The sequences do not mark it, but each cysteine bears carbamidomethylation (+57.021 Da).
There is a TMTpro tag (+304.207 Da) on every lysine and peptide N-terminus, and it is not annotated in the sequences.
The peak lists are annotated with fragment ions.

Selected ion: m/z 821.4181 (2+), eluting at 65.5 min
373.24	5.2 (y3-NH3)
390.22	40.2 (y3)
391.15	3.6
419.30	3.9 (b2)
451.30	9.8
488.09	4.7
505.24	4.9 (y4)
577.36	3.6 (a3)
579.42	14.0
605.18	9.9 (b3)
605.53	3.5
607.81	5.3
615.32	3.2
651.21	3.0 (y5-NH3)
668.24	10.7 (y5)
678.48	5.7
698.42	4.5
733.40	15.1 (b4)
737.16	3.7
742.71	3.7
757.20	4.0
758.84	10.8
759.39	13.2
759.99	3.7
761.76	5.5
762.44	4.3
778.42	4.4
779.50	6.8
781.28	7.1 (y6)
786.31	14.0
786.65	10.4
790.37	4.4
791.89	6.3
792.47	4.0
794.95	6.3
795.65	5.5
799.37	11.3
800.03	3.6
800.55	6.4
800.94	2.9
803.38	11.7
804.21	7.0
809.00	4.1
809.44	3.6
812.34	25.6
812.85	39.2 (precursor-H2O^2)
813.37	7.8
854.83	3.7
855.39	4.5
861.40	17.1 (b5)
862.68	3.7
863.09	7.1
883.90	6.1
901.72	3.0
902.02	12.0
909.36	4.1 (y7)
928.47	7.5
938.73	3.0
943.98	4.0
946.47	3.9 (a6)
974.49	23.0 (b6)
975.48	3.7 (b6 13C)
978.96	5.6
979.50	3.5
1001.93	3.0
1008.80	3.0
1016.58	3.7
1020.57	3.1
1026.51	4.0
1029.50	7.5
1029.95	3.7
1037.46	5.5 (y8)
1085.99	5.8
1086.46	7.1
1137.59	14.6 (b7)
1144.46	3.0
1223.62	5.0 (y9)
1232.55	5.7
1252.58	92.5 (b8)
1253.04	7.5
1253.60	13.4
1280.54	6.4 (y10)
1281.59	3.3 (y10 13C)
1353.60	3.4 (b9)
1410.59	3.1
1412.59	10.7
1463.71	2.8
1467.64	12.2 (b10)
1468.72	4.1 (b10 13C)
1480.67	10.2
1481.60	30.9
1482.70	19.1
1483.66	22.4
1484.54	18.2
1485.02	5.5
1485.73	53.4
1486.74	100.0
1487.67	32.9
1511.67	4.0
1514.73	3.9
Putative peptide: GGWQQLYDTNR [99%]
Modified residues: only the fixed ones
Formula: C66[13C]7H109N19[15N]2O22
Calculated mass: 1640.8232 Da
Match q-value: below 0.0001
Species: Streptomyces formicae

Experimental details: The sample was obtained from Streptomyces formicae. Recorded for this sample: material: whole-cell biomass; medium: SFM agar; time: 5 days growth. The proteins were cleaved with trypsin. Acquired on Orbitrap Eclipse with CID. Fragment masses are of low resolution, good to about 0.5 m/z.